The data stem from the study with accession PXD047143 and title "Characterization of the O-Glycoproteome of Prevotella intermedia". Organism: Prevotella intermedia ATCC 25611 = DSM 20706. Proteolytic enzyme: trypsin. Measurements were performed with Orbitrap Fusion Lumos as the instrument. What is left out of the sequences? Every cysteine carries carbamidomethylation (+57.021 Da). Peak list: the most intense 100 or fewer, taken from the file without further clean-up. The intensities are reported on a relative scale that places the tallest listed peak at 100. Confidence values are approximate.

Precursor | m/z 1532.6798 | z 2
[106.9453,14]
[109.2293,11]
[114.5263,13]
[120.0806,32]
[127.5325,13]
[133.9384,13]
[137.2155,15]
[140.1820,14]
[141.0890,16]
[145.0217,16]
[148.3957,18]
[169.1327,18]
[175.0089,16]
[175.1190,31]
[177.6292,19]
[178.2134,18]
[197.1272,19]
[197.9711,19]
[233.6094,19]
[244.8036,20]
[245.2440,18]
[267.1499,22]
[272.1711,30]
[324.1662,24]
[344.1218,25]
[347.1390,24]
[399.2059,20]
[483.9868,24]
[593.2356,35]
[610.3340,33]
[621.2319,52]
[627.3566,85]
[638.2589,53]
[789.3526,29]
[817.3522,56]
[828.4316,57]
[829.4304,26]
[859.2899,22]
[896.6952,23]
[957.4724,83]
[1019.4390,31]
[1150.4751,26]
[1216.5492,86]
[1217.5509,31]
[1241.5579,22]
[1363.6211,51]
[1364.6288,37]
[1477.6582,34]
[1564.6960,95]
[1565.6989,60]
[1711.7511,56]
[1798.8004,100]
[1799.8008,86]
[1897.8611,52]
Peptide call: FFNDNPVMAMVSFSNFGSDEGGSPQQVR
Conf.: 90%
Mods: none
Molecular formula: C133H194N36O44S2
Monoisotopic mass: 3063.3491 Da
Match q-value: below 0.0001
Precursor neutral mass: 3063.345 Da
Marked peaks: y1 at 175.12, y5 at 627.36, y8 at 828.43, y9 at 957.47, y12 at 1216.55, y13 at 1363.62, y14 at 1477.66, y15 at 1564.70, y16 at 1711.75, y17 at 1798.80, y18 at 1897.86, b5 at 638.26, y5-NH3 at 610.33, b5-NH3 at 621.23, b7-NH3 at 817.35, b9-NH3 at 1019.44, b10-NH3 at 1150.48, a2 at 267.15, internal PV-CO at 169.13, internal PV at 197.13, internal NDN at 344.12, internal PVMA at 399.21, imm(F) at 120.08, y8 13C at 829.43, y12 13C at 1217.55, y13 13C at 1364.63, y15 13C at 1565.70, y17 13C at 1799.80